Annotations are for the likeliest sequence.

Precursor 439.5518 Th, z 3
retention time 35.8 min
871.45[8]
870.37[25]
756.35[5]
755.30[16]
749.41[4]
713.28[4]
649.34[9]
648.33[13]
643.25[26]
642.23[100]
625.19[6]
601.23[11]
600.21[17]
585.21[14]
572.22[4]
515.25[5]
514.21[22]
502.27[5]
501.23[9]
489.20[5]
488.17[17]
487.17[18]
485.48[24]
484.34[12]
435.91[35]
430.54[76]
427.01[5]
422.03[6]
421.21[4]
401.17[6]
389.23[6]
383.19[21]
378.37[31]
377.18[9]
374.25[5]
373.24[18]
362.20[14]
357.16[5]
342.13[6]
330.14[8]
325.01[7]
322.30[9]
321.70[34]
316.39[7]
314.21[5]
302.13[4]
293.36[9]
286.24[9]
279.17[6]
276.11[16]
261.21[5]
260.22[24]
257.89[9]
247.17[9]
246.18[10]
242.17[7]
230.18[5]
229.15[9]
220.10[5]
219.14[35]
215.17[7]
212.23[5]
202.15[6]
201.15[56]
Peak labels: 246.18 is y2, 383.19 is y3, 514.21 is y4, 585.21 is y5, 293.36 is y5(2+), 642.23 is y6, 321.70 is y6(2+), 755.30 is y7, 378.37 is y7(2+), 870.37 is y8, 435.91 is y8(2+), 485.48 is y9(2+), 201.15 is b2, 625.19 is y6-NH3, 330.14 is b3-H2O, 515.25 is y4 M+1, 643.25 is y6 M+1, 756.35 is y7 M+1, 871.45 is y8 M+1
Putative IDs:
- EAFVDIGAMHAR (0.99)
Modifications: none
Molecular formula: C57H89N17O17S
Theoretical neutral mass: 1315.6343 Da
Mass error: -0.6 ppm
Share of listed intensity explained: 49%
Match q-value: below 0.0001
Precursor neutral mass: 1315.634 Da

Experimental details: Organism of origin: Bacillus subtilis subsp. subtilis NCIB 3610 = ATCC 6051 = DSM 10. Sample conditions: strain: NCIB 3610; material: pellicle biofilm cells; time: 32 h. The proteins had been digested by trypsin. Fragmentation | HCD. The fragment scans are low resolution (about ±0.5 m/z).